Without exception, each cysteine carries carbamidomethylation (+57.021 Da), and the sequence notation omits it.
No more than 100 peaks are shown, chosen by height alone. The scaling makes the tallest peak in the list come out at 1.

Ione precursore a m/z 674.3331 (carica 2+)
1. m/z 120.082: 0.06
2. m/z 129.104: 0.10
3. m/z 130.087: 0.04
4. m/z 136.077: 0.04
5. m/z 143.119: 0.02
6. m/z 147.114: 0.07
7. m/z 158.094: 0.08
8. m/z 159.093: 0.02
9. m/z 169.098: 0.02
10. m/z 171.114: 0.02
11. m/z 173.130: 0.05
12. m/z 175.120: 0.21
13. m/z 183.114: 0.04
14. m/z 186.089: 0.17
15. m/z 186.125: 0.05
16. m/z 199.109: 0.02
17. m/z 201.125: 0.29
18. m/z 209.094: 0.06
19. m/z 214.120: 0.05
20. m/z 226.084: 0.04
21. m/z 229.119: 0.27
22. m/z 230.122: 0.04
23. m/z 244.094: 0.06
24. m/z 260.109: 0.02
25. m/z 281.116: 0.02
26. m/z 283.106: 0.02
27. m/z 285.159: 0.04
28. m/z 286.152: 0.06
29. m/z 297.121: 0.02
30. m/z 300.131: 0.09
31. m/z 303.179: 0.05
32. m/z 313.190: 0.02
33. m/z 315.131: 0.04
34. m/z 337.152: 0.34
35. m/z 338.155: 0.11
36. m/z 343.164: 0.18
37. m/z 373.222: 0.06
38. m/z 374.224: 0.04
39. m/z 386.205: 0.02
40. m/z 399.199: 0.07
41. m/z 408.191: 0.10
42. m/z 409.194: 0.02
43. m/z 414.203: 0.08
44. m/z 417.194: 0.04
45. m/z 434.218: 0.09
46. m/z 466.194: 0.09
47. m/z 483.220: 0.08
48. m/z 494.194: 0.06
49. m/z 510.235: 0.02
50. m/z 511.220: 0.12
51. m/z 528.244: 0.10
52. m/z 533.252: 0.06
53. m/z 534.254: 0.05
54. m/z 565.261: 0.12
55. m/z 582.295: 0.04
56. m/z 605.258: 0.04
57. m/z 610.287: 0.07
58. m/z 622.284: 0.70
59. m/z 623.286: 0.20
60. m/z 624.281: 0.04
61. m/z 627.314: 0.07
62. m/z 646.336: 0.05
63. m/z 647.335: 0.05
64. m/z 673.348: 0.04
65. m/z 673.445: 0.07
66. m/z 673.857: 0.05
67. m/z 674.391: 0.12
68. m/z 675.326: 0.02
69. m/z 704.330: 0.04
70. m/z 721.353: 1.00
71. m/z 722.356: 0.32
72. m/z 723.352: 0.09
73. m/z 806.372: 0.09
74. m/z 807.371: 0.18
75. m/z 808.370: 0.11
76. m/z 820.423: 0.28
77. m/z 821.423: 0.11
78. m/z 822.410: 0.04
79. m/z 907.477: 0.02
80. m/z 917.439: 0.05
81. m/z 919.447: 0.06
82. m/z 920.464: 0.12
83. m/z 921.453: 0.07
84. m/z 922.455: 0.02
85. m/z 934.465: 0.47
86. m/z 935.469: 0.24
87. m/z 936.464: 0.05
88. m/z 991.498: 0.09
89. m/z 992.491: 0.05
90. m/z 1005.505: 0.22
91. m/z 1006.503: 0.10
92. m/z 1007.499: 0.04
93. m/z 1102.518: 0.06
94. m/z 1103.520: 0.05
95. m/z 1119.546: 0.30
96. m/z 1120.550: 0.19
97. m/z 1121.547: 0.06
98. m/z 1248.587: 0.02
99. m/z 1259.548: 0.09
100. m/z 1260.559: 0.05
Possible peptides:
1. VENANVVGMMQR - 99%
PTMs: none | Precursor neutral mass: 1346.652 Da | Residues whose order the peaks leave open: none
Ions assigned:
- y6, 721.353
- y5, 622.284
- y8, 934.465
- y6 13C, 722.356
- y10, 1119.546
- a2, 201.125
- y7, 820.423
- b2, 229.119
- y8 13C, 935.469
- y9, 1005.505
- y1, 175.120
- y5 13C, 623.286
- y10 13C, 1120.550
- b3, 343.164
- int NA, 186.089
- b5-NH3, 511.220
- y4, 565.261
- y7 13C, 821.423
- b5, 528.244
- y9 13C, 1006.503
- y3, 434.218
- int NAN, 300.131
- b4, 414.203
- y1-NH3, 158.094
- b6, 627.314
- b6-NH3, 610.287
- int NANV, 399.199
- y10 13C2, 1121.547
- y10-NH3, 1102.518
- int EN, 244.094
- y2-NH3, 286.152
- y8 13C2, 936.464
- y8-NH3, 917.439
- y10-NH3 13C, 1103.520
- int NV, 214.120
- y2, 303.179
- int NV-CO, 186.125
- y6-NH3, 704.330
- int ANV, 285.159
- y9 13C2, 1007.499
- b2 13C, 230.122
- int EN-H2O, 226.084
- y3-NH3, 417.194
- y5-NH3, 605.258
- int ENA, 315.131
- int NVV, 313.190
- b5-H2O, 510.235
- int MQ, 260.109
- int ENA-H2O, 297.121
- a4, 386.205
- y11, 1248.587

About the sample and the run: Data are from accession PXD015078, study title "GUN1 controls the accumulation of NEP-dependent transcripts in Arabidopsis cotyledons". Source species: Arabidopsis thaliana. The sample: strain: Col-0; genotype: wild type; material: seedlings (cotyledons); treatment: lincomycin; time: 6 days after sowing; extract: soluble protein fraction. Cleaved with trypsin. Measurements were performed with Q Exactive as the instrument.